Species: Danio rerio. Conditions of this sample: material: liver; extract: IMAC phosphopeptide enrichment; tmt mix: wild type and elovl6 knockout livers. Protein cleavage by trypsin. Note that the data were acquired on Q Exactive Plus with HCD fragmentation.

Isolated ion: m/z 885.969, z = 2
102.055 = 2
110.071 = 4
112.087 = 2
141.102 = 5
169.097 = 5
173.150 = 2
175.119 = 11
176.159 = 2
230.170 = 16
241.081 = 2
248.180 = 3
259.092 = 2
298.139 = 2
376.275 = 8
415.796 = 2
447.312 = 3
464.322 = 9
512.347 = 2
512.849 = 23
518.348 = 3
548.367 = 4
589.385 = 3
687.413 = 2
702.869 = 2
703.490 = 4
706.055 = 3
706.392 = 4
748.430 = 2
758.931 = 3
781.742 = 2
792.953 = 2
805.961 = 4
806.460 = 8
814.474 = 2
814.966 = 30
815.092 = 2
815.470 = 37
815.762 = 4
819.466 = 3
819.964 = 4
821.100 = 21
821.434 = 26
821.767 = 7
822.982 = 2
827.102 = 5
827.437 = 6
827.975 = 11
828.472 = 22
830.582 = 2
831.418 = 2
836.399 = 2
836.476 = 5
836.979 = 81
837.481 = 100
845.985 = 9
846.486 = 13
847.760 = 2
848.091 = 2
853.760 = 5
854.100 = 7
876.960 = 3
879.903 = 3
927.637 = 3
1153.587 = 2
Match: [TMT6plex]-S[Phospho]TITSREIQTAVR, 0.35; or [TMT6plex]-STITS[Phospho]REIQTAVR, 0.10; or [TMT6plex]-ST[Phospho]ITSREIQTAVR, 0.05; or [TMT6plex]-STIT[Phospho]SREIQTAVR, 0.05
The site of the modification is ambiguous.
Fragment assignments for the leading candidate:
- parent-H3PO4^2 13C, 837.481
- parent-H3PO4^2, 836.979
- cleaved tag, 230.170
- y1, 175.119
- parent-H2O^2, 876.960
- Imm-E, 102.055
- y6, 687.413
- Imm-R-NH3, 112.087